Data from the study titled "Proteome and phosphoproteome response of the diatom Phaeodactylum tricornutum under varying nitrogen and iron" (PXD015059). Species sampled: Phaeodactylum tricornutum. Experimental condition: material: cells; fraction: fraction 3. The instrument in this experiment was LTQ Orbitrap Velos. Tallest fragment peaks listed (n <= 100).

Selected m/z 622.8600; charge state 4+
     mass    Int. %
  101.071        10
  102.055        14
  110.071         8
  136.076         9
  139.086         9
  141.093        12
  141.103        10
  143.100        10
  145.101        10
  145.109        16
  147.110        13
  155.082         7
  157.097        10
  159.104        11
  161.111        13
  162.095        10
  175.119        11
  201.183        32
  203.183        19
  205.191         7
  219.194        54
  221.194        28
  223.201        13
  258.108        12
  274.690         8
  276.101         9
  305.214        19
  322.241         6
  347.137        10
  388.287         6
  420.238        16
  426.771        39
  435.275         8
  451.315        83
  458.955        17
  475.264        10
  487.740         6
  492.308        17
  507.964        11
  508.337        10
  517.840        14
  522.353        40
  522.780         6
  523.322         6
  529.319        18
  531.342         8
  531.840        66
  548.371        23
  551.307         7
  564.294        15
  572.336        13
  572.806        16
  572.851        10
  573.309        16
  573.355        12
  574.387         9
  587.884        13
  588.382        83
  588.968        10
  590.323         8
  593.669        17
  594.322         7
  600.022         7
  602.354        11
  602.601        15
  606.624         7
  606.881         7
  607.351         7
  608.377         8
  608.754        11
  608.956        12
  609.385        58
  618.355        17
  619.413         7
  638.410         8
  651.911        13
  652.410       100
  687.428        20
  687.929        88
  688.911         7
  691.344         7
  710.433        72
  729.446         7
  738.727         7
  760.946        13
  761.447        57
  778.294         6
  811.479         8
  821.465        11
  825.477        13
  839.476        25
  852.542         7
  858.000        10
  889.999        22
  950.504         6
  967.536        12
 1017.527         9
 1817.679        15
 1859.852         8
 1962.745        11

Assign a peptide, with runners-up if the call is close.
(itraq8)-DK(itraq8)PILQAM(ox)QETSAK(itraq8)
Assignment confidence: 99%
Other possibilities: none close

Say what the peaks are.
652.410  b6²⁺
687.929  b7²⁺
588.382  b5²⁺
451.315  y1
710.433  y4
531.840  b4²⁺
609.385  y3
761.447  b8²⁺
522.353  y2
426.771  b2²⁺
839.476  y5
889.999  b10²⁺
305.214  cleaved tag
618.355  precursor-H2O⁴⁺
420.238  b1
102.055  immonium E
825.477  b9²⁺
967.536  y6
258.108  internal-QE
821.465  y5-H2O
347.137  internal-QAM(ox)
101.071  immonium Q
475.264  y6-H2O²⁺
276.101  internal-M(ox)Q
852.542  b2
523.322  b4-NH3²⁺
950.504  y6-NH3

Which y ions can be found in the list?
y1, y2, y3, y4, y5 and y6.

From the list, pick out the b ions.
b1, b2, b4, b5, b6, b7, b8, b9 and b10.

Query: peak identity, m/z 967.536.
The ion observed at m/z 967.536 is y6. It represents the last 6 residues (QETSAK), charge 1+.

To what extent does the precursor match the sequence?
The error is -1.0 ppm, given a calculated m/z of 622.8606.